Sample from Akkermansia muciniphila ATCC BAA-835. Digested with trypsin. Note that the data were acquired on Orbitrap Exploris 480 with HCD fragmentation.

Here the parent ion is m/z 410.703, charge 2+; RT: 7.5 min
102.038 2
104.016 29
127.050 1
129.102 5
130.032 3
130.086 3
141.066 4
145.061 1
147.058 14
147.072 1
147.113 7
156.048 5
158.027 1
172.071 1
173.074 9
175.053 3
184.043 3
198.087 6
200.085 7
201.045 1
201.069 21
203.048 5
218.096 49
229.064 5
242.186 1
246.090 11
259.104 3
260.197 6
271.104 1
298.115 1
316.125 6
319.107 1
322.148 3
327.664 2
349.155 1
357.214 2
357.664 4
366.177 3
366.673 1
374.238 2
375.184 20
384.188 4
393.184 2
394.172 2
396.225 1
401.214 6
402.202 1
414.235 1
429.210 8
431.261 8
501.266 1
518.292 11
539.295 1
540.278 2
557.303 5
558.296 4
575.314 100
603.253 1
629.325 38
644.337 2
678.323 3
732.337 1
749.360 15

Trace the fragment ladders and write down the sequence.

The 2+ precursor at m/z 410.703 corresponds to a neutral mass of 819.391 Da.

Reading the y ions from the C-terminus, with water plus a proton (19.018) as the start:
y1 147.113: +128.095 = K
y2 260.197: +113.084 = L/I
y3 374.238: +114.041 = N
y4 431.261: +57.023 = G
y5 518.292: +87.031 = S
y6 575.314: +57.022 = G
y ion 749.360: +174.046 = perhaps A + C, or S + S (order unknown)
Difference between MH+ and the last y ion: 71.04 = A

Sequence with mass gaps: A[174.046 Da]GSGNLK. Each L may be isoleucine.

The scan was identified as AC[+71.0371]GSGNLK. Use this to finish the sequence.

Gap 174.046 -> C[+71.0371] (174.046)
Peptide mass: 819.391 Da (calculated).

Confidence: 90%
What each peak is:
127.050 → internal GS-H2O
129.102 → y(1)-H2O
130.086 → y(1)-NH3
145.061 → internal GS
147.113 → y(1)
172.071 → internal GN
218.096 → a(2)
242.186 → y(2)-H2O
246.090 → b(2)
259.104 → internal SGN
260.197 → y(2)
316.125 → internal GSGN
319.107 → internal C[+71.0371]GS
357.214 → y(3)-NH3
366.177 → y(7)-H2O^2+
366.673 → y(7)-NH3^2+
374.238 → y(3)
375.184 → y(7)^2+
414.235 → y(4)-NH3
431.261 → y(4)
501.266 → y(5)-NH3
518.292 → y(5)
557.303 → y(6)-H2O
575.314 → y(6)
732.337 → y(7)-NH3
749.360 → y(7)